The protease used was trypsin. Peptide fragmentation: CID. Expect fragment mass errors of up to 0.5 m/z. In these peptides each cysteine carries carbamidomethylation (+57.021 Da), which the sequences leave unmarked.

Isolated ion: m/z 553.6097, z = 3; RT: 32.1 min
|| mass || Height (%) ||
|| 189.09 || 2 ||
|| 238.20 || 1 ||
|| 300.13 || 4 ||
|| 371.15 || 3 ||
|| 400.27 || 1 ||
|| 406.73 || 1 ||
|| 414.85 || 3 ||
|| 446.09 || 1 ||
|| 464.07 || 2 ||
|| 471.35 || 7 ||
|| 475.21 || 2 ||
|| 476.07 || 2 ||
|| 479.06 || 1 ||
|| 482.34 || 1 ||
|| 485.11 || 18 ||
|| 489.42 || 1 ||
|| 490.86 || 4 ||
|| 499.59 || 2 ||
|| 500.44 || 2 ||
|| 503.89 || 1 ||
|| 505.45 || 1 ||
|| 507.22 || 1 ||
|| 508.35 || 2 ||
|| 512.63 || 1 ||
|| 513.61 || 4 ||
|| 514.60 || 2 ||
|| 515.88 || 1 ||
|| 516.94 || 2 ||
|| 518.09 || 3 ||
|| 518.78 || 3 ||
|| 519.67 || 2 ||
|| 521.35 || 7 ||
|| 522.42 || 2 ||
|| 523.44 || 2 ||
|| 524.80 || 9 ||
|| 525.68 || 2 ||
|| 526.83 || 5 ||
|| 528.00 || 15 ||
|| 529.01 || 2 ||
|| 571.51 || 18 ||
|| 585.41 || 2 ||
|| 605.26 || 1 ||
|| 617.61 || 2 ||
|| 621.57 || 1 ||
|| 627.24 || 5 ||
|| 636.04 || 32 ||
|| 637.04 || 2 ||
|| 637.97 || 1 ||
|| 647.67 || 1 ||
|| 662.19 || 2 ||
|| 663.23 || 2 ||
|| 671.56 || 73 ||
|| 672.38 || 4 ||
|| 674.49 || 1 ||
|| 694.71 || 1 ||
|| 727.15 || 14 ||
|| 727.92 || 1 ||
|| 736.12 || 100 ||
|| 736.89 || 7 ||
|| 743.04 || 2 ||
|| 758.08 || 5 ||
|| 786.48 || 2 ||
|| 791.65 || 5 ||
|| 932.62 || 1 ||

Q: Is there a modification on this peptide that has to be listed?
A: No, there is none to report.

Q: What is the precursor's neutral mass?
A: 1657.807 Da; that is (m/z − 1.00728) times 3.

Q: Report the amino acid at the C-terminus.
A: R, arginine.

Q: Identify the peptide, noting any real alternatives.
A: STEAESILHSEGSRR
Estimated probability: 0.99

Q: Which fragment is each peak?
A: 736.12: y13^2; 671.56: y12^2; 636.04: y11^2; 571.51: y10^2; 485.11: b9^2 or y13-H2O^3; 528.00: y9^2; 727.15: y13-H2O^2; 524.80: y14^3; 471.35: y8^2; 300.13: b3-H2O; 414.85: y7^2; 518.09: b5; 371.15: b4-H2O; 786.48: y14^2; 189.09: b2; 475.21: y4

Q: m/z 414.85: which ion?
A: Identity of m/z 414.85: y7^2 - the last 7 residues (HSEGSRR), charge 2+.